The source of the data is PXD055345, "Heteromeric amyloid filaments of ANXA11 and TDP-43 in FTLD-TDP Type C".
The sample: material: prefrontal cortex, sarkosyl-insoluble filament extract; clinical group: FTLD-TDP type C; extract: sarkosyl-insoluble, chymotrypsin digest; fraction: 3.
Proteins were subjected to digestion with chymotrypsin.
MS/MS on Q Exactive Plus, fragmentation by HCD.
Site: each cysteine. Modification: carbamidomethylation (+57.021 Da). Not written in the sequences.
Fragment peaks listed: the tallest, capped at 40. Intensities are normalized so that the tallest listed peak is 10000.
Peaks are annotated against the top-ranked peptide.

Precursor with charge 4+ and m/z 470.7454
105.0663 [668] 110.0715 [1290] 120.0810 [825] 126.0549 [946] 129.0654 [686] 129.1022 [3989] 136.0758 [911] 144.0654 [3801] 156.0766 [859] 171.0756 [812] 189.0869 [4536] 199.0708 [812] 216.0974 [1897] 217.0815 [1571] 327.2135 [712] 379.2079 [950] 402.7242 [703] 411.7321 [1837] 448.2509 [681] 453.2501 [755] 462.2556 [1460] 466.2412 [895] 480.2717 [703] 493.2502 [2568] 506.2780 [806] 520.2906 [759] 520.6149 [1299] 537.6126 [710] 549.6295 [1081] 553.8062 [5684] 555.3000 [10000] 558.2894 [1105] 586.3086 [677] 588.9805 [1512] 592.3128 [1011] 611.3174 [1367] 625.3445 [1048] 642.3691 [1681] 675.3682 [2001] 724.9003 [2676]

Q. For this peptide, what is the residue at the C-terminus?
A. Phenylalanine (F)

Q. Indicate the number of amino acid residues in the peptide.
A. Its length is 16 residues.

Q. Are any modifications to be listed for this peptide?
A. Nope.

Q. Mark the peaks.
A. 120.0810 (imm(F)) | 189.0869 (a2) | 199.0708 (b2-H2O) | 216.0974 (SQ internal) | 217.0815 (b2) | 379.2079 (y3) | 466.2412 (precursor-H2O^4+) | 493.2502 (y4) | 553.8062 (y9^2+) | 555.3000 (y14^3+) | 588.9805 (y15^3+) | 611.3174 (y10^2+) | 675.3682 (y11^2+) | 724.9003 (y12^2+)

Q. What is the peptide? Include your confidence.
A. DTSQVKDKRDTINGRF (firm, 99%)

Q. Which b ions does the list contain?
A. b2.

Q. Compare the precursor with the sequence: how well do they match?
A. Expected m/z 470.7460; deviation -1.2 ppm.

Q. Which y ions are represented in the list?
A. y3, y4, y9, y10, y11, y12, y14 and y15.